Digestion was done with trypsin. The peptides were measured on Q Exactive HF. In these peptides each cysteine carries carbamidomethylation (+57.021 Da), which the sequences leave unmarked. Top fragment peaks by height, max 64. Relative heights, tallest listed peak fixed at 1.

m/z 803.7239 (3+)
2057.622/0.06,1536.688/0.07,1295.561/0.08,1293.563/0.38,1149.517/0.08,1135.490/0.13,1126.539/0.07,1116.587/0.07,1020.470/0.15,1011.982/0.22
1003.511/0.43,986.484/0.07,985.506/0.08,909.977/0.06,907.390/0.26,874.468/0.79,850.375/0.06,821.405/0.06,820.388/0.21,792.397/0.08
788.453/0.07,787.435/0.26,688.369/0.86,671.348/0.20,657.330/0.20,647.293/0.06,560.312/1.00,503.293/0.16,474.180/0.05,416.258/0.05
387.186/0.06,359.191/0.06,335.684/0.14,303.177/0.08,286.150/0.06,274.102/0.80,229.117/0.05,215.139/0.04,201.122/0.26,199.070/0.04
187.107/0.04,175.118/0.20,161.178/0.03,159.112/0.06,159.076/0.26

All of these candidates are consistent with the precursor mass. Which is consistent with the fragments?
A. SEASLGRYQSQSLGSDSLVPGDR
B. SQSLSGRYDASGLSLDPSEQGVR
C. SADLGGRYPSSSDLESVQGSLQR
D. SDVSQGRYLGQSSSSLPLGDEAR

The answer is C, SADLGGRYPSSSDLESVQGSLQR.

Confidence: very strong
Peak annotations: 159.076: b2, 159.112: int(SV-CO), 175.118: y1, 187.107: int(SV), 201.122: int(SL), 229.117: int(DL), 274.102: b3, 286.150: y2-NH3, 303.177: y2, 335.684: y6-H2O²⁺, 359.191: a4, 387.186: b4, 416.258: y3, 474.180: int(PSSSD), 503.293: y4, 560.312: y5, 647.293: b13²⁺, 657.330: b7, 671.348: y6-NH3, 688.369: y6, 787.435: y7, 792.397: a8, 820.388: b8, 874.468: y8, 985.506: y9-H2O, 986.484: y9-NH3, 1003.511: y9, 1011.982: y19²⁺, 1116.587: y10, 1293.563: b13